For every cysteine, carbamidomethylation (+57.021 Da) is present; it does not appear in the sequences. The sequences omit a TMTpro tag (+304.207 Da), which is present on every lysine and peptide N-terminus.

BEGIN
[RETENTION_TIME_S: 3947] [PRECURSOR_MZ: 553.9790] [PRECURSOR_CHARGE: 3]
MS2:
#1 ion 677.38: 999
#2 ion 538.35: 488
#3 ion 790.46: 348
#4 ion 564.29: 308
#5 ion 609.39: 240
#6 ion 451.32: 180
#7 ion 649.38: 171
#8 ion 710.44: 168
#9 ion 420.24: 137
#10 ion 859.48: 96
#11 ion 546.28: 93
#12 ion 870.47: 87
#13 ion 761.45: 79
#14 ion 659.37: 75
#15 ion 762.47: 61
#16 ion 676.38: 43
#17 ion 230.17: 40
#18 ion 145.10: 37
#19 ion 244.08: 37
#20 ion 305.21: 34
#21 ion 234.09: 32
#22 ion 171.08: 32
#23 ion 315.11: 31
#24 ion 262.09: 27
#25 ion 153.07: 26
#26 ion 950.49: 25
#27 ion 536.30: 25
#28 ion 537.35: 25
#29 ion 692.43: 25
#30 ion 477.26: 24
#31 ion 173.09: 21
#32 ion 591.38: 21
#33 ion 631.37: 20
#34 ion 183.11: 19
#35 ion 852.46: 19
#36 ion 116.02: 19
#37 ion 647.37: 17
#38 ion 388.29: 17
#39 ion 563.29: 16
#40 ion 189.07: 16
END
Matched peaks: 451.32 = y1 | 538.35 = y2 | 609.39 = y3 | 710.44 = y4 | 870.47 = y5 | 420.24 = b1 | 477.26 = b2 | 564.29 = b3 | 677.38 = b4 | 790.46 = b5 | 950.49 = b6 | 591.38 = y3-H2O | 692.43 = y4-H2O | 852.46 = y5-H2O | 546.28 = b3-H2O | 659.37 = b4-H2O | 536.30 = a3 | 649.38 = a4 | 762.47 = a5 | 145.10 = internal-TA-CO | 173.09 = internal-TA | 234.09 = internal-CT-CO | 244.08 = internal-CT-H2O | 262.09 = internal-CT | 305.21 = whole tag
Rank 1: N[+0.9840]GSLICTASK [almost certain]
Modifications: deamidation on N1
Elemental formula: C58[13C]14H124N14[15N]4O23S
Monoisotopic mass: 1658.9159 Da
Share of listed intensity explained: 88%
Bonds covered: 9 of 9
Measured neutral mass: 1658.915 Da
Order taken from the database: none

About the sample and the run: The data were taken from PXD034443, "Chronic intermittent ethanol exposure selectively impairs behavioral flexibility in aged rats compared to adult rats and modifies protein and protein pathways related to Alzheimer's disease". Sample origin: Rattus norvegicus. The sample: material: hippocampus; time: young adult (8 weeks old at start); tmt mix: ethanol gavage and water gavage rats; fraction: 4. The proteins underwent trypsin digestion. Acquisition instrument: Q Exactive HF.